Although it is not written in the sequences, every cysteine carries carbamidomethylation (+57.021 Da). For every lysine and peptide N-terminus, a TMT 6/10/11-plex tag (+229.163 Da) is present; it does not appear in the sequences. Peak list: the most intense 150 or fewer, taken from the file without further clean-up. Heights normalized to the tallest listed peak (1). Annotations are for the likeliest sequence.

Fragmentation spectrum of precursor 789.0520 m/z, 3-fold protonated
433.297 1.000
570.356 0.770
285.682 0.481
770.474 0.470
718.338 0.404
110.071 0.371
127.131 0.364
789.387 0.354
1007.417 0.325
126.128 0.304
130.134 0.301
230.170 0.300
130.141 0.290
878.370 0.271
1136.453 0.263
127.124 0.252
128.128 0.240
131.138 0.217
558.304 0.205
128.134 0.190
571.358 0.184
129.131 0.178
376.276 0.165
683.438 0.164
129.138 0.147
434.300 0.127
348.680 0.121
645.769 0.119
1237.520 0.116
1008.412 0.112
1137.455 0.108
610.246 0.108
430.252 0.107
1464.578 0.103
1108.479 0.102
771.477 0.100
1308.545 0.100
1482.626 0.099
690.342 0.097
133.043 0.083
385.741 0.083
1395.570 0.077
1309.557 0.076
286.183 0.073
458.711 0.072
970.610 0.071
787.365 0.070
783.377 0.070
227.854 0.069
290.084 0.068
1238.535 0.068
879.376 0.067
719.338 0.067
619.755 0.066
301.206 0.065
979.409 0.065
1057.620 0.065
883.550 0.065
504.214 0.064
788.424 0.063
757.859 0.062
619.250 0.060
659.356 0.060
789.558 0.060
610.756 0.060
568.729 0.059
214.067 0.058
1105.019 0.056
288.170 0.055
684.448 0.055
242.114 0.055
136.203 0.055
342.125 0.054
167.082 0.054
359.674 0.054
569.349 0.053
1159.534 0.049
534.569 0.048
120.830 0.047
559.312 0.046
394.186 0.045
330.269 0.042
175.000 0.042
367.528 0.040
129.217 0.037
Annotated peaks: 110.071 H immonium; 126.128 tag reporter; 127.124 tag reporter; 127.131 tag reporter; 128.128 tag reporter; 128.134 tag reporter; 129.131 tag reporter; 129.138 tag reporter; 130.134 tag reporter; 130.141 tag reporter; 131.138 tag reporter; 133.043 C(cam) immonium; 230.170 whole tag; 285.682 y3(2+); 286.183 y3(2+) M+1; 301.206 b1; 376.276 y1; 385.741 y5(2+); 430.252 b2; 433.297 y2; 434.300 y2 M+1; 558.304 b3; 559.312 b3 M+1; 570.356 y3; 571.358 y3 M+1; 683.438 y4; 690.342 a4; 718.338 b4; 719.338 b4 M+1; 770.474 y5; 771.477 y5 M+1; 783.377 p-17(3+); 878.370 b5; 879.376 b5 M+1; 883.550 y6; 1007.417 b6; 1008.412 b6 M+1; 1057.620 y8; 1136.453 b7; 1137.455 b7 M+1; 1237.520 b8; 1308.545 b9; 1309.557 b9 M+1; 1395.570 b10; 1464.578 b11-18; 1482.626 b11
ID: AEQCCEETASSISLHGK, 99%
Elemental formula: C91[13C]8H163N25[15N]2O35S2; Monoisotopic mass: 2364.1455 Da; Precursor mass error: -4.8 ppm; Intensity explained: 78%; Cleavages seen: 16 of 16; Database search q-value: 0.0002; From protein: Complement component C9 (C9, P02748); Position in protein: 251-267; Protein's organism: Homo sapiens

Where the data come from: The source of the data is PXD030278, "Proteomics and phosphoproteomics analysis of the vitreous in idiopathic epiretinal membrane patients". Species sampled: Homo sapiens. Sample conditions: material: vitreous humor. The peptides come from proteins digested with trypsin. Fragmentation was carried out by HCD, with Orbitrap Exploris 480 as the instrument.